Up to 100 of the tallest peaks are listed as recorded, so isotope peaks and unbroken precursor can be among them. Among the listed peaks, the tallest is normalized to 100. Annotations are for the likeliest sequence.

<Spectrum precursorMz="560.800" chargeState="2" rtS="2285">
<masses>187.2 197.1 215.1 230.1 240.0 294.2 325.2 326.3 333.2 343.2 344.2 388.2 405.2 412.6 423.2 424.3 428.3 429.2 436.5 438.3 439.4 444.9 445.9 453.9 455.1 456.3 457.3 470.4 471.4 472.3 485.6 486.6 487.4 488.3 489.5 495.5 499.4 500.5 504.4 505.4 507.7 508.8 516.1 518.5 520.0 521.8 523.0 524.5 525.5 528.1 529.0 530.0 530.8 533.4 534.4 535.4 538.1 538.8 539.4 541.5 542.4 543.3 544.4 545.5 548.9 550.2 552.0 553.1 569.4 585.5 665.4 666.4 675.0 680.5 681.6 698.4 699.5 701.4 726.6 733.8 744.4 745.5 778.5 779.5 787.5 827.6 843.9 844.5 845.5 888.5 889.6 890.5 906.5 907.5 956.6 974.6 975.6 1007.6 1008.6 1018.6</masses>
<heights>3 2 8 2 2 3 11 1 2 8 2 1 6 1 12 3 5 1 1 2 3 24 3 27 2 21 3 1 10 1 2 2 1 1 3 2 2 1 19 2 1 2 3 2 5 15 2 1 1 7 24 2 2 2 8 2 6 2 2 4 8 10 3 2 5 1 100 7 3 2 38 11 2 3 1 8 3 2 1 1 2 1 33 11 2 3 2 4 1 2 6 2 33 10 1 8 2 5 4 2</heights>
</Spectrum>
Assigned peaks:
- y2 +M[+15.9949]K, 294.2
- y3 +E, 423.2
- y5 +LE, 665.4
- y5(2+), 333.2
- y6 +L, 778.5
- y7 +Q, 906.5
- y7(2+), 453.9
- y8 +T, 1007.6
- y8(2+), 504.4
- b2 +IT, 215.1
- b3 +Q, 343.2
- b4 +L, 456.3
- b5 +L, 569.4
- b6 +E, 698.4
- b7 +E, 827.6
- b8 +M[+15.9949], 974.6
- y3-H2O, 405.2
- y4-H2O, 534.4
- y7-NH3, 889.6
- y7-H2O(2+), 444.9
- b3-H2O, 325.2
- b4-H2O, 438.3
- b6-H2O, 680.5
- a2, 187.2
- a4, 428.3
- precursor-H2O(2+), 552.0
- y3 iso1, 424.3
- b4 iso1, 457.3
- y4-H2O iso1, 535.4
- y5 iso1, 666.4
- b6-H2O iso1, 681.6
- b6 iso1, 699.5
- y6 iso1, 779.5
- y7-NH3 iso1, 890.5
- y7 iso1, 907.5
- b8 iso1, 975.6
- y8 iso1, 1008.6
Best match: ITQLLEEM[+15.9949]K
Estimated probability: 99%
Modified residues: oxidation on M8
Formula: C48H85N11O17S
Explained intensity: 70%
Bonds covered: 8 of 8
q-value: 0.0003

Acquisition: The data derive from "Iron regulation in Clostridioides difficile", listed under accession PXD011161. Species of origin: Clostridioides difficile 050-P50-2011. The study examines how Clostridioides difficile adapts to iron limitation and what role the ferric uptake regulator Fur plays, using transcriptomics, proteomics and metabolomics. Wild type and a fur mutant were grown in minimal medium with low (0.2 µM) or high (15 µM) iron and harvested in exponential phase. Sample conditions: material: cells (cytoplasmic proteome); genotype: wild type; treatment: high iron; dose: 15 µM iron; time: exponential growth phase; medium: Clostridium difficile minimal medium (CDMM). Proteolysis was carried out with trypsin. MS/MS on LTQ Orbitrap Elite, fragmentation by CID. MS2 resolution: low (0.5 m/z tolerance).